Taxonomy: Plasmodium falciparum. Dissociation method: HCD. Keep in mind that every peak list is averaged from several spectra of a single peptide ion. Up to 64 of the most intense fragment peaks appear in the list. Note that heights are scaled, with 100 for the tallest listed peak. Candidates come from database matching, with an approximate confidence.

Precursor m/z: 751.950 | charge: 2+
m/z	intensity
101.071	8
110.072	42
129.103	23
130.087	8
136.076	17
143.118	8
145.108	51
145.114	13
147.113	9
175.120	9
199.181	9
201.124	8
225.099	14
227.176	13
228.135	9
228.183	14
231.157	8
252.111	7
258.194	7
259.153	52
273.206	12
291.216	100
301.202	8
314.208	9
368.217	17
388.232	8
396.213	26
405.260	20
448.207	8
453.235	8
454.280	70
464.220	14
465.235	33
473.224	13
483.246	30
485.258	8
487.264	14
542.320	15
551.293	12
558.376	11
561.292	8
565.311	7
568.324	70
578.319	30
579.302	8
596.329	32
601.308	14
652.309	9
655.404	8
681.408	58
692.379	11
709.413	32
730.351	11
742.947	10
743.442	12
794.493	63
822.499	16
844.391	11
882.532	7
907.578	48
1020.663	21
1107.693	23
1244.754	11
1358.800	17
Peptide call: [iTRAQ4plex]-NHSIILLNYK[iTRAQ4plex]
Estimated probability: 99%
PTMs: an iTRAQ 4-plex tag on the N-terminus and an iTRAQ 4-plex tag on K10; Intensity explained: 74%; Bonds covered: 9 of 9
Identified fragments:
110.072: imm. H
136.076: imm. Y
145.108: intact tag
199.181: internal II-CO
201.124: internal SI
225.099: internal HS
227.176: internal II
228.135: internal LN
231.157: a1
259.153: b1
273.206: y1-H2O
291.216: y1
314.208: internal SII
368.217: a2
396.213: b2
454.280: y2
465.235: b3-H2O
483.246: b3
551.293: y3-NH3
568.324: y3
578.319: b4-H2O
579.302: b4-NH3
596.329: b4
681.408: y4
709.413: b5
742.947: prec-H2O(2+)
743.442: prec-NH3(2+)
794.493: y5
822.499: b6
907.578: y6
1020.663: y7
1107.693: y8
1244.754: y9